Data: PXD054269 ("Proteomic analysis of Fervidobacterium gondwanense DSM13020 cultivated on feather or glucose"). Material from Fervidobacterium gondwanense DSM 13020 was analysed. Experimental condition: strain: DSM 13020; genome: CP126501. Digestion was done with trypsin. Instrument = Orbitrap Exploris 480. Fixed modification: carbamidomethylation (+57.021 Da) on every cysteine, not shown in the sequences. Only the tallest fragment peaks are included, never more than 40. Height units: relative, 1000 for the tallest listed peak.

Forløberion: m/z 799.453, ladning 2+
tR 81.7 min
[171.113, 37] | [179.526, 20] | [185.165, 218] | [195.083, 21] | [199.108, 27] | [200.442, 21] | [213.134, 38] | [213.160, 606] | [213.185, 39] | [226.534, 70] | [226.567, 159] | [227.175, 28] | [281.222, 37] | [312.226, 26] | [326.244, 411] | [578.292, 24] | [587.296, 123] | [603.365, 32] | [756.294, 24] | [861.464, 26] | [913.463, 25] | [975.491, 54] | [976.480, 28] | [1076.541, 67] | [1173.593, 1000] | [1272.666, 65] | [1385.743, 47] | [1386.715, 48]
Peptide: VLLVPTNEELMIAR
Reliability: very high
Runners-up: -
Calculated mass: 1596.8909 Da
Intensity explained: 82%
Bond coverage: 6 of 13
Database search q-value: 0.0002
Protein: Acetate kinase (ackA, A0A1M7TBT8)
Assignments: 1173.593 is y10; 213.160 is b2; 326.244 is b3; 185.165 is a2; 587.296 is y10^2; 1076.541 is y9; 1272.666 is y11; 975.491 is y8; 1385.743 is y12; 171.113 is internal PT-CO; 603.365 is y5; 227.175 is internal LL; 199.108 is internal PT; 578.292 is y10-H2O^2